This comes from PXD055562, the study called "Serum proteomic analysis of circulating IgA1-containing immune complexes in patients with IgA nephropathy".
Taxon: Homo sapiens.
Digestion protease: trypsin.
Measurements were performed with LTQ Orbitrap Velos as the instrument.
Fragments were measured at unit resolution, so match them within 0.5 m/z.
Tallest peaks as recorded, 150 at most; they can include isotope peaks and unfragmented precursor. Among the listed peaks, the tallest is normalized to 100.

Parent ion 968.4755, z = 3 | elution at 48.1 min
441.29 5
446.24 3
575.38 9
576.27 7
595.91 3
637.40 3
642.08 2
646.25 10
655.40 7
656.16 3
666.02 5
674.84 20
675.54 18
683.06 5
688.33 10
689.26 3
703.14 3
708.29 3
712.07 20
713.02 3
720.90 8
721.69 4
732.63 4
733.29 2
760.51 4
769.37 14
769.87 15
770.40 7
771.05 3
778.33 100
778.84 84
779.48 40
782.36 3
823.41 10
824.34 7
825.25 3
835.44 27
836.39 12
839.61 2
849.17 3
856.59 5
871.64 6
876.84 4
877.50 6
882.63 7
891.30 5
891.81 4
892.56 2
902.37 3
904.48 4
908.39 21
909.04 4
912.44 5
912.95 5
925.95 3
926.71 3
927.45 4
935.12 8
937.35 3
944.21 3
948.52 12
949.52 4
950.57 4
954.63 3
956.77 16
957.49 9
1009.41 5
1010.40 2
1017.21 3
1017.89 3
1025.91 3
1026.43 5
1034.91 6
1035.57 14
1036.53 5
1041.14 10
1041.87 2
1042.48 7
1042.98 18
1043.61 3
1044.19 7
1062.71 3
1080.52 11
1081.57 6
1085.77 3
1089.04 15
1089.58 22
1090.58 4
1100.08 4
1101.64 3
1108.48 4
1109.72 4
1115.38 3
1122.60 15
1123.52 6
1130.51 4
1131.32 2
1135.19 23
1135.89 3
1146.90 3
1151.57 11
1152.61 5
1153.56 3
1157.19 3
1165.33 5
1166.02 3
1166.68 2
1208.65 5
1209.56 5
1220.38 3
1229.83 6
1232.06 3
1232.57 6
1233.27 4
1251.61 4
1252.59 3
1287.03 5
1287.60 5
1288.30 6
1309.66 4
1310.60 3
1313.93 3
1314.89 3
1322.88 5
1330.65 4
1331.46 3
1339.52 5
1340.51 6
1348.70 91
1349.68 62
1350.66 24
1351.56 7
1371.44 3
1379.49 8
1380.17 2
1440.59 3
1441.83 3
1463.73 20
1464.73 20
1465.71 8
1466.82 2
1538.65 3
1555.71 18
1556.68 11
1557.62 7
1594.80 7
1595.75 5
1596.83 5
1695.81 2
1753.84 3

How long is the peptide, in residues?
A total of 27 residues.

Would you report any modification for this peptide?
None.

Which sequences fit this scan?
PQSKPLGDWAAGTMDPESSIFIEDAIK (prob. 0.99)

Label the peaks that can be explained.
778.33 → b15²⁺
1348.70 → y12
1349.68 → y12 isotope
835.44 → y7
1089.58 → y20-H2O²⁺
674.84 → y12²⁺
1464.73 → y13 isotope
1463.73 → y13
712.07 → b14-H2O²⁺
1555.71 → b15
1122.60 → y10
769.37 → b15-H2O²⁺
1035.57 → y9
836.39 → y7 isotope
948.52 → y8
1556.68 → b15 isotope
1151.57 → b11
1080.52 → b10
688.33 → y6
823.41 → b8
646.25 → b13-H2O²⁺
1041.14 → y19²⁺
575.38 → y5
935.12 → b18²⁺
1379.49 → b26²⁺
1594.80 → y14
824.34 → b8 isotope
1081.57 → b10 isotope
1123.52 → y10 isotope
1009.41 → b9
1036.53 → y9 isotope
912.44 → y17²⁺
1208.65 → b12
441.29 → b4
1595.75 → y14 isotope
1152.61 → b11 isotope
1209.56 → b12 isotope
949.52 → y8 isotope
1309.66 → b13
1251.61 → y11
1310.60 → b13 isotope
689.26 → y6 isotope
1232.06 → y23²⁺
446.24 → y4
1252.59 → y11 isotope
1695.81 → y15
1010.40 → b9 isotope

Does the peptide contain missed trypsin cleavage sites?
No, none.